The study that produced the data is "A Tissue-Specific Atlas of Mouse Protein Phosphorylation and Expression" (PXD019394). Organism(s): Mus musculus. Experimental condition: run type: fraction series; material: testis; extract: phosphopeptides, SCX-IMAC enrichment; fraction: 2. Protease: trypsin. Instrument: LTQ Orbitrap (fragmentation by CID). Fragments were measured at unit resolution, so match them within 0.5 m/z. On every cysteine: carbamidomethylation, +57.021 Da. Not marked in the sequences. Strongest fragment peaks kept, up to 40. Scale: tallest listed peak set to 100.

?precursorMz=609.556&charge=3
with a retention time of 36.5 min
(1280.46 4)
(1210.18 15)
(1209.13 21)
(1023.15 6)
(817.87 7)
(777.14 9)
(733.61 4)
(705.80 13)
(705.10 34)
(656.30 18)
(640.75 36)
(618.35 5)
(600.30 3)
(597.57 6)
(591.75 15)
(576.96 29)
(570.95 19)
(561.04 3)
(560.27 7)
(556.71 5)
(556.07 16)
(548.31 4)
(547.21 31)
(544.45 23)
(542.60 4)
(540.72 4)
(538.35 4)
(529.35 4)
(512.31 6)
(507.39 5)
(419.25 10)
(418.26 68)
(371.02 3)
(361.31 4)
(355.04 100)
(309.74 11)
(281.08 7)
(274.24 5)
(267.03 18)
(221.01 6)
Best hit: MGLEES(+79.97)S(+79.97)EGEAEGSVR, 90%
Modified residues: phosphorylation on S6 and phosphorylation on S7; Formula: C65H109N19O36P2S; Calculated monoisotopic mass: 1825.6479 Da; Explained intensity: 63%; Backbone bonds with an ion: 8 of 15; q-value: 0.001; Protein: HIRA-interacting protein 3 (Hirip3, Q8BLH7); Residues: 147-162; Observed mass: 1825.646 Da; Order not fixed by the main ion series: M1-E5, S6-E8, V15-R16
Peak assignments:
(1280.46 4) [b11+]
(1210.18 15) [b10+ 13C]
(1209.13 21) [b10+]
(1023.15 6) [b8+]
(817.87 7) [b15-H2O++]
(777.14 9) [b14++]
(733.61 4) [b13++]
(705.80 13) [unassigned]
(705.10 34) [b12++]
(656.30 18) [b12-H3PO4++]
(640.75 36) [b11++]
(618.35 5) [y6+]
(600.30 3) [y6-H2O+]
(597.57 6) [unassigned]
(591.75 15) [b11-H3PO4++]
(576.96 29) [p-H3PO4+++]
(570.95 19) [unassigned]
(561.04 3) [unassigned]
(560.27 7) [b5+]
(556.71 5) [unassigned]
(556.07 16) [b10-H3PO4++]
(548.31 4) [y5+ 13C]
(547.21 31) [y5+]
(544.45 23) [unassigned]
(542.60 4) [unassigned]
(540.72 4) [b9++]
(538.35 4) [unassigned]
(529.35 4) [y5-H2O+]
(512.31 6) [b8++]
(507.39 5) [unassigned]
(419.25 10) [y4+ 13C]
(418.26 68) [y4+]
(371.02 3) [unassigned]
(361.31 4) [y3+]
(355.04 100) [unassigned]
(309.74 11) [y6++]
(281.08 7) [unassigned]
(274.24 5) [unassigned]
(267.03 18) [unassigned]
(221.01 6) [unassigned]